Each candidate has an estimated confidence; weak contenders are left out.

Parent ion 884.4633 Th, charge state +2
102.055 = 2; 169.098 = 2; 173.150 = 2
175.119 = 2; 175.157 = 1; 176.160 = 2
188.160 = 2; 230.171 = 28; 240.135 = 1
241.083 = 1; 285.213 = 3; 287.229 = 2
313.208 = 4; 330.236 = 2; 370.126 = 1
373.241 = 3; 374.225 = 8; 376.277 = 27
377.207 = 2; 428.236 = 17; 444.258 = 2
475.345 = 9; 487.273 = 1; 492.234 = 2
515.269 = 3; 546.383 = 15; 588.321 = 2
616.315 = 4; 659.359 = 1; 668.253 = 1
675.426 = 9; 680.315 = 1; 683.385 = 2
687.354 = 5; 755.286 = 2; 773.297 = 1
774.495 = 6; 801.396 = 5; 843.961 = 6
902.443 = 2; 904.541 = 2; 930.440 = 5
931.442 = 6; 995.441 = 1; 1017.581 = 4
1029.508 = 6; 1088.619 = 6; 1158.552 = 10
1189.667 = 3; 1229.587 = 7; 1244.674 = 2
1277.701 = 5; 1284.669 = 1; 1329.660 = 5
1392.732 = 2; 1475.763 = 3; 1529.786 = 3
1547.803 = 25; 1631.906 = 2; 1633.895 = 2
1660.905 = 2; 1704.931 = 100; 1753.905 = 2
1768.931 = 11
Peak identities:
376.277: y1+
475.345: y2+
546.383: y3+
675.426: y4+
774.495: y5+
1017.581: y7+
1088.619: y8+
1189.667: y9+
377.207: b1+
492.234: b2+
680.315: b4+
428.236: b2-CH4SO+
515.269: b3-CH4SO+
616.315: b4-CH4SO+
687.354: b5-CH4SO+
801.396: b6-CH4SO+
930.440: b7-CH4SO+
1029.508: b8-CH4SO+
1158.552: b9-CH4SO+
1229.587: b10-CH4SO+
102.055: E immonium
230.171: cleaved tag
What it could be:
1) [TMT6plex]-M[Oxidation]DSTANEVEAVK[TMT6plex], confident
Elemental formula: C68[13C]8H128N16[15N]2O27S
Theoretical neutral mass: 1766.9126 Da
Precursor error: -0.3 ppm
Matched intensity: 44%
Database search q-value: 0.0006
Protein's organism: Homo sapiens
Measured neutral mass: 1766.912 Da

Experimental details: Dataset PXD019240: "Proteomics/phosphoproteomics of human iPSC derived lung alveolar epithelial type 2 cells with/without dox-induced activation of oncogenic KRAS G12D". The analysed material came from Homo sapiens. Sample conditions: strain: iPSC line with NKX2-1 GFP and SFTPC tdTomato reporters; material: iPSC-derived alveolar epithelial type 2 cells; genotype: doxycycline-inducible KRAS G12D in AAVS1; extract: whole proteome; tmt mix: doxycycline vs vehicle. The peptides result from digestion with trypsin. The data come from Q Exactive HF-X. These are deconvoluted peaks, so an ion of higher charge, the precursor included, can appear at its 1+ m/z.